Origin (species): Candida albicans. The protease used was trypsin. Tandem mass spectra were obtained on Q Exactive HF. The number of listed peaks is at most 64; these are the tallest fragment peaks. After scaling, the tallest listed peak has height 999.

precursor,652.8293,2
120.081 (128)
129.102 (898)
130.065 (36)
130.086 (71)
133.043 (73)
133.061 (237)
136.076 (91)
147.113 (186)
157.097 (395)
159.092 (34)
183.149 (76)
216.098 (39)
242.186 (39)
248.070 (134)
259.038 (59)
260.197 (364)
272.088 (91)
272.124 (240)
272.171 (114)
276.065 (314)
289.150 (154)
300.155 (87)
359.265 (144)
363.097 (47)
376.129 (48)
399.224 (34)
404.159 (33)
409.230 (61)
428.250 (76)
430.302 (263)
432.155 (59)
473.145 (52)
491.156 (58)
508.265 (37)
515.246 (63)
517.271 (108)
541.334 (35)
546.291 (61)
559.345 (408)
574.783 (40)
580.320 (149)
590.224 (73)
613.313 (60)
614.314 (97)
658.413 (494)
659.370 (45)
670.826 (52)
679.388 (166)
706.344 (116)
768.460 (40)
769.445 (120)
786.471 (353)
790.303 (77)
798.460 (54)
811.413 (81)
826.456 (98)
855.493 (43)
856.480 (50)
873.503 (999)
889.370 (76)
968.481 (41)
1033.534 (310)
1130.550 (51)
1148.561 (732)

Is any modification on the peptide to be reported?
Reportable modification: yes; carbamidomethylation on C4.

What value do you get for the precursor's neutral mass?
The calculation (m/z − 1.00728) × 2 returns 1303.644 Da.

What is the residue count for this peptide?
Residue count: 12.

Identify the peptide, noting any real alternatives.
GVDC[Carbamidomethyl]SQVEAVLK, probability 0.99

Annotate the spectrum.
y1+ 147.113, y2+ 260.197, y3+ 359.265, y4+ 430.302, y5+ 559.345, y6+ 658.413, y7+ 786.471, y8+ 873.503, y9+ 1033.534, y9++ 517.271, y10+ 1148.561, y10++ 574.783, b2+ 157.097, b3+ 272.124, b4+ 432.155, y1-NH3+ 130.086, y2-H2O+ 242.186, y5-H2O+ 541.334, y7-H2O+ 768.460, y7-NH3+ 769.445, y8-H2O+ 855.493, y8-NH3+ 856.480, y8-H2O++ 428.250, y9-H2O++ 508.265, y10-H2O+ 1130.550, a2+ 129.102, a4+ 404.159, int SQ 216.098, int C[Carbamidomethyl]S 248.070, int DC[Carbamidomethyl] 276.065, int VEA 300.155, int DC[Carbamidomethyl]S 363.097, int C[Carbamidomethyl]SQ 376.129, int VEAV 399.224, int DC[Carbamidomethyl]SQ 491.156, Imm-C(cam) 133.043

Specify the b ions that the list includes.
b2, b3 and b4.

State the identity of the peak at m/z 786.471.
The signal at m/z 786.471 is annotated y7+: the last 7 residues (QVEAVLK), charge 1+.

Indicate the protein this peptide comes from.
Cell surface mannoprotein MP65 (MP65, Q59XX2), residues 163 to 174.